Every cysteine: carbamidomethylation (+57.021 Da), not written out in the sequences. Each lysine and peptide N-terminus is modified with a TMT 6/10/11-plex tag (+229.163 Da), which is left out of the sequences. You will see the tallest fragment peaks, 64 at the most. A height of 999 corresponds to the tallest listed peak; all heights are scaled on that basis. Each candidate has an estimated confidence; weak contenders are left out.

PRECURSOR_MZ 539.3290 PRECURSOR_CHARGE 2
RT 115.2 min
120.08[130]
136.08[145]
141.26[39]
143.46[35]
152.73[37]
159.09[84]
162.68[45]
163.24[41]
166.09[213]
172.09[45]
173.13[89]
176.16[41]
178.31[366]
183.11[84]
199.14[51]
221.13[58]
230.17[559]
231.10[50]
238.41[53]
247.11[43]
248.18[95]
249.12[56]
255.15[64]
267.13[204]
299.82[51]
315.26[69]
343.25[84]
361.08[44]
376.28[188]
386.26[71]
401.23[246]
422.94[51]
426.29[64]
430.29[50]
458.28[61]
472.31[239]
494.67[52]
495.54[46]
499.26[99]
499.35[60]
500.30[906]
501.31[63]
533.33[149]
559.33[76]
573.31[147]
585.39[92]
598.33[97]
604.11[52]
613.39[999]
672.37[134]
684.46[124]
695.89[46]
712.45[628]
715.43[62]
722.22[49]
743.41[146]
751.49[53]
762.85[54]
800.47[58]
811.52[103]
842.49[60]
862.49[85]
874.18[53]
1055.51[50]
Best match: GNVIVVTF - 0.99
PTMs: only the fixed ones
Elemental formula: C48[13C]4H85N10[15N]O13
Monoisotopic mass: 1076.6433 Da
Precursor error: +0.1 ppm
Intensity explained: 54%
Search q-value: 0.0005
Observed mass: 1076.643 Da
Termini: one end was not made by the enzyme
Order not fixed by the main ion series: G1-N2
Annotated peaks:
120.08  Imm-F
166.09  y1
199.14  int. VV
230.17  tag ion
249.12  y2-H2O
267.13  y2
401.23  b2
472.31  a3
500.30  b3
585.39  a4
613.39  b4
684.46  a5
712.45  b5
811.52  b6

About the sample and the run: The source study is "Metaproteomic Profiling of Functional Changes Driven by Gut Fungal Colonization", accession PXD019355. Species: Mus musculus. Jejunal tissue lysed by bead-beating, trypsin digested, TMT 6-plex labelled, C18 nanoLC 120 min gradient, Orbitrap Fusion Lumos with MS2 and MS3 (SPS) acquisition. Conditions of this sample: material: jejunal tissue. The protease used was trypsin. The peptide ions were fragmented by HCD; the mass spectrometer was Orbitrap Fusion Lumos.